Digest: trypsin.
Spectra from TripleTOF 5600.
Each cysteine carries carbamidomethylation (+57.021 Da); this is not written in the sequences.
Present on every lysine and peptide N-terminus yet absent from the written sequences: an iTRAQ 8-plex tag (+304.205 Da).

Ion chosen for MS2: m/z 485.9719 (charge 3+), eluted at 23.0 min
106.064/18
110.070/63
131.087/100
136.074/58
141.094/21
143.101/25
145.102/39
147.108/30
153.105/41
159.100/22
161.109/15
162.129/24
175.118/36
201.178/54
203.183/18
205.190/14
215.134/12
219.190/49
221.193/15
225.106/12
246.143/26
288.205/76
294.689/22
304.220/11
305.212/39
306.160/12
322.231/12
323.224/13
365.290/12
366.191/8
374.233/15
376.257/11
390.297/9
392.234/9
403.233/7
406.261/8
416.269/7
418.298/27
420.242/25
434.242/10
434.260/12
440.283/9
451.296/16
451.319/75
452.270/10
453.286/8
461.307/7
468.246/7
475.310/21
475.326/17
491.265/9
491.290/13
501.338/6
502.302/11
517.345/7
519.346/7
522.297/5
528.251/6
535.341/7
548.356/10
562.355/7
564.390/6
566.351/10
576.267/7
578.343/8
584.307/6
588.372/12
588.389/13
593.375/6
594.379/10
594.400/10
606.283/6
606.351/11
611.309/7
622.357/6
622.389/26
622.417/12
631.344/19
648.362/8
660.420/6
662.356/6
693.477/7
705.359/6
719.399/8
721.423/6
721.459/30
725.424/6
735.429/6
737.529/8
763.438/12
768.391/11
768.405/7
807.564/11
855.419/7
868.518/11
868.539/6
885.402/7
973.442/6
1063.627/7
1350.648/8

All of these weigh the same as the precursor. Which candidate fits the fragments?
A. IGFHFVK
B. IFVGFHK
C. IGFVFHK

Option C: IGFVFHK.

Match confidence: 98%
Assignments: {"imm H": 110.070, "y2^2": 294.689, "tag ion": 305.212, "a1": 390.297, "b1": 418.298, "y1": 451.319, "b2": 475.326, "y5^2": 491.290, "y2": 588.372, "a3": 594.400, "b3": 622.389, "b4": 721.459, "b5": 868.518}